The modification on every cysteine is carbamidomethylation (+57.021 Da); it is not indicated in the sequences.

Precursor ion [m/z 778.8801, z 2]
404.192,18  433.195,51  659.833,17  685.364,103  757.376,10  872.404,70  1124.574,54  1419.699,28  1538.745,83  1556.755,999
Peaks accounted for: b4 (433.20), y12++ (659.83), y6 (685.36), b7 (757.38), b8 (872.40), y10 (1124.57), y13 (1419.70), precursor (1556.76)
Possible peptides: {"HTGHPLNDPEVNAR": 0.90}
Elemental formula: C65H101N23O22
Calculated mass: 1555.7492 Da
Precursor error: -2.2 ppm
Cleavages seen: 5 of 13
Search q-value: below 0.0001
Protein: Isoleucine--tRNA ligase (ileS, Q9AAA5)
Protein positions: 522-535
Neutral mass: 1555.746 Da
Order taken from the database: G3-H4, P5-N7, P9-R14

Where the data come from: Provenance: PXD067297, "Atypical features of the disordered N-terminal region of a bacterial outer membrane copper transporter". Derived from Caulobacter vibrioides NA1000. Conditions of this sample: strain: NA1000; medium: PYE. enzyme=trypsin. The instrument used was timsTOF Pro.